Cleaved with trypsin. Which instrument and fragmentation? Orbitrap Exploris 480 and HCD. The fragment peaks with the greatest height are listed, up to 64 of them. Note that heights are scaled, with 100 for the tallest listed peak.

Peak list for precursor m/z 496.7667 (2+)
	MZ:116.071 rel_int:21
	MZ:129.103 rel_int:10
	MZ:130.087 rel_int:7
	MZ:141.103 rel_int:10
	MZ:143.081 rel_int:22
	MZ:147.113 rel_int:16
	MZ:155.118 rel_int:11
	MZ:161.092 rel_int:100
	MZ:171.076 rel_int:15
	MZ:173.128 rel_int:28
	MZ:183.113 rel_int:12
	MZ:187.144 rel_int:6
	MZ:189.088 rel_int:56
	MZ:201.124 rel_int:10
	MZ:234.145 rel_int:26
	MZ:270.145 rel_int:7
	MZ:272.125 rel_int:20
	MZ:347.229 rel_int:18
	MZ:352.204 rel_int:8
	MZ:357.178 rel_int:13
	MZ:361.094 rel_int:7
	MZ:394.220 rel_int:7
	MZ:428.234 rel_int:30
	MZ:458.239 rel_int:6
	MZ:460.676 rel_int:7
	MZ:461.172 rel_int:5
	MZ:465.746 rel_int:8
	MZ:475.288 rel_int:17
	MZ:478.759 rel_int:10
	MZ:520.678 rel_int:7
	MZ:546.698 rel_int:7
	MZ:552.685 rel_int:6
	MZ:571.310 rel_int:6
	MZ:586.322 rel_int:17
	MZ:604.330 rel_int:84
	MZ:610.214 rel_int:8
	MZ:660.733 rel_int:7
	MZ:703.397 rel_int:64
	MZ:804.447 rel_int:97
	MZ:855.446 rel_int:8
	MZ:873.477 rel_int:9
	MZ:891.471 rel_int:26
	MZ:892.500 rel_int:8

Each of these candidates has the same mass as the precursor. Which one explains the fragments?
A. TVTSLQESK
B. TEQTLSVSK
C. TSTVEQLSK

(C)
How many b and y ions match? 5 for A, 3 for B and 10 for C.

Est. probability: 0.99
Peak assignments: 147.113 is y1; 234.145 is y2; 347.229 is y3; 475.288 is y4; 604.330 is y5; 703.397 is y6; 352.204 is y6^2; 804.447 is y7; 891.471 is y8; 189.088 is b2; 129.103 is y1-H2O; 130.087 is y1-NH3; 586.322 is y5-H2O; 873.477 is y8-H2O; 171.076 is b2-H2O; 272.125 is b3-H2O; 161.092 is a2; 173.128 is internal TV-CO; 183.113 is internal TV-H2O; 201.124 is internal TV; 357.178 is internal VEQ